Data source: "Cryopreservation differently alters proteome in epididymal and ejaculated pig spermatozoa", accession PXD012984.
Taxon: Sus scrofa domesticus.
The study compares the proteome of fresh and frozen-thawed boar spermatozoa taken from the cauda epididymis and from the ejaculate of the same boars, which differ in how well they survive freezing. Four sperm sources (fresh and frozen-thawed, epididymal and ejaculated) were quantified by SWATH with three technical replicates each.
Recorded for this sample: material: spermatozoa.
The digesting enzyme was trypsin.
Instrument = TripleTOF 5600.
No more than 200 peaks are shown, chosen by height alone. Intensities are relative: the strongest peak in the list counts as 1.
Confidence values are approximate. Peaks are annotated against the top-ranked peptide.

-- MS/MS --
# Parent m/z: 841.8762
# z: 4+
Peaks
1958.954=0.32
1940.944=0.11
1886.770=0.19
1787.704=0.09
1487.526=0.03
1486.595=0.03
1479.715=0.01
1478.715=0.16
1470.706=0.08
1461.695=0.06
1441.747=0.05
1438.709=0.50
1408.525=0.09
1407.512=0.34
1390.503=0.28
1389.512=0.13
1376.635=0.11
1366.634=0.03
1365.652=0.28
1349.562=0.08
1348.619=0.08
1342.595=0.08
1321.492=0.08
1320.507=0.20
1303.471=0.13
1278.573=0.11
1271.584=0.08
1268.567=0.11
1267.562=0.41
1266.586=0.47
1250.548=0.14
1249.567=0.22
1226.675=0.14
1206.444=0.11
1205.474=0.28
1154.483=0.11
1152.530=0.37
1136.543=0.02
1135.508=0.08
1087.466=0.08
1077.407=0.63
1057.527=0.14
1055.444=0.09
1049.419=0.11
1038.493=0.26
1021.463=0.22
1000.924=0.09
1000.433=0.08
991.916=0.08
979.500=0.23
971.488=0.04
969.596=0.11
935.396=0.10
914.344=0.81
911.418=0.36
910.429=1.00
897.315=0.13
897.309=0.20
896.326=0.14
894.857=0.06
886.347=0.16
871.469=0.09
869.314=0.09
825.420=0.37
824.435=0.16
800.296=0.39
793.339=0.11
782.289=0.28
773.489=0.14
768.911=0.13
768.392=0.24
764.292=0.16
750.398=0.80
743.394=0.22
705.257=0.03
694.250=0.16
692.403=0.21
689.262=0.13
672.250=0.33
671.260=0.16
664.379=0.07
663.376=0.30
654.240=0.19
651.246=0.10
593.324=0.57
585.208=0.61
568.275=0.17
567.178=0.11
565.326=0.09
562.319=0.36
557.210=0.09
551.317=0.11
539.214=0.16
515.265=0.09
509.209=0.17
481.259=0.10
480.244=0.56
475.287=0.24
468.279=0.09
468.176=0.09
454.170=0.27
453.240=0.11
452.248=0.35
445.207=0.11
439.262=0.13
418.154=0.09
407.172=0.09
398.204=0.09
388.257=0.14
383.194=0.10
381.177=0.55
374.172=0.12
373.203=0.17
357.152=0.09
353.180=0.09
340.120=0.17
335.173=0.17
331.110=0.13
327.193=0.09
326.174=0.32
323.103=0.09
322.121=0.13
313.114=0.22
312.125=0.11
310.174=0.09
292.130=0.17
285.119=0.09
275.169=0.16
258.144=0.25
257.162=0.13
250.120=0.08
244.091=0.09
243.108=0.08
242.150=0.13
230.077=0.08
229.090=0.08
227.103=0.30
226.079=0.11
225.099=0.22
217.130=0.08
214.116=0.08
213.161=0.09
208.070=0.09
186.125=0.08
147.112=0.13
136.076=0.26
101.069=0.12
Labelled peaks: 147.112 [y1+]; 275.169 [y2+]; 388.257 [y3+]; 475.287 [y4+]; 562.319 [y5+]; 663.376 [y6+]; 750.398 [y7+]; 910.429 [y8+]; 1038.493 [y9+]; 1152.530 [y10+]; 1266.586 [y11+]; 1365.652 [y12+]; 1478.715 [y13+]; 979.500 [y18++]; 225.099 [b2+]; 340.120 [b3+]; 454.170 [b5+]; 585.208 [b6+]; 672.250 [b7+]; 800.296 [b8+]; 914.344 [b9+]; 1077.407 [b10+]; 539.214 [b10++]; 1205.474 [b11+]; 1320.507 [b12+]; 1407.512 [b13+]; 1787.704 [b17+]; 1886.770 [b18+]; 1000.433 [b19++]; 257.162 [y2-H2O+]; 258.144 [y2-NH3+]; 1021.463 [y9-NH3+]; 1135.508 [y10-NH3+]; 1249.567 [y11-NH3+]; 1348.619 [y12-NH3+]; 1461.695 [y13-NH3+]; 1940.944 [y18-NH3+]; 322.121 [b3-H2O+]; 654.240 [b7-H2O+]; 782.289 [b8-H2O+]; 896.326 [b9-H2O+]; 897.315 [b9-NH3+]; 1303.471 [b12-NH3+]; 1389.512 [b13-H2O+]; 1390.503 [b13-NH3+]; 1486.595 [b14-H2O+]; 1487.526 [b14-NH3+]; 991.916 [b19-NH3++]; 312.125 [a3+]; 886.347 [a9+]; 1049.419 [a10+]; 213.161 [internal-VI]; 227.103 [internal-PE]; 230.077 [internal-DGG]; 242.150 [internal-LQ]; 243.108 [internal-QN]; 244.091 [internal-QD]; 292.130 [internal-YQ]; 326.174 [internal-PEV]; 357.152 [internal-NNQ]; 381.177 [internal-PGPE]; 383.194 [internal-GPEV]; 480.244 [internal-PGPEV]; 136.076 [imm(Y)]; 664.379 [y6+ M+1]; 1408.525 [b13+ M+1]; 1479.715 [y13+ M+1]
Candidate: SHDGGMSQNYQDSPGPEVIVNNQC[+57.0215]STSSLQK
Estimated probability: 0.99
Could also be: n/a
Calculated monoisotopic mass: 3363.4732 Da
Share of listed intensity explained: 59%
Bonds covered: 25 of 30
Measured neutral mass: 3363.476 Da
Residues the ladder does not order: S1-H2, P14-E17